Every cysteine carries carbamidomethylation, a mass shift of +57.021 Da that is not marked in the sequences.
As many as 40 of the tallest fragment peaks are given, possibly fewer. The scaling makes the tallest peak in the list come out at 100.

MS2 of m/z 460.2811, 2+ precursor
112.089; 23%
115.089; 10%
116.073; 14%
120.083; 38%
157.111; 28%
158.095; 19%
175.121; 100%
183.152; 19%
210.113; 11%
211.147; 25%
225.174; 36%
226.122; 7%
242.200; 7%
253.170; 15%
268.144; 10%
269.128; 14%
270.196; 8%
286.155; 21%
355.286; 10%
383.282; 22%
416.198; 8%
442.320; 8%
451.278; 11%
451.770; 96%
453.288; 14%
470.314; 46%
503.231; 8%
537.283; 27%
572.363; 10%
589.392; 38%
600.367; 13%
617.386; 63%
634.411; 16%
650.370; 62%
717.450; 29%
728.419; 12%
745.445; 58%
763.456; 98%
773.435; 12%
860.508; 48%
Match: RLLSFQR
How sure: near certain
Alternative assignments: none
Modifications: none
Chemical formula: C41H70N14O10
Theoretical neutral mass: 918.5399 Da
Precursor neutral mass: 918.548 Da
Assignments: 112.089 = immonium R-NH3; 120.083 = immonium F; 157.111 = y1-H2O+; 158.095 = y1-NH3+; 175.121 = y1+; 242.200 = a2+; 253.170 = b2-NH3+; 270.196 = b2+; 286.155 = y2-NH3+; 355.286 = a3+; 383.282 = b3+; 442.320 = a4+; 451.278 = prec-H2O++; 451.770 = prec-NH3++; 453.288 = b4-NH3+; 470.314 = b4+; 537.283 = y4+; 589.392 = a5+; 617.386 = b5+; 650.370 = y5+; 717.450 = a6+; 728.419 = b6-NH3+; 745.445 = b6+; 763.456 = y6+

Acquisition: Sample source (organism): Homo sapiens. The protease here was trypsin. Ion dissociation was performed by HCD.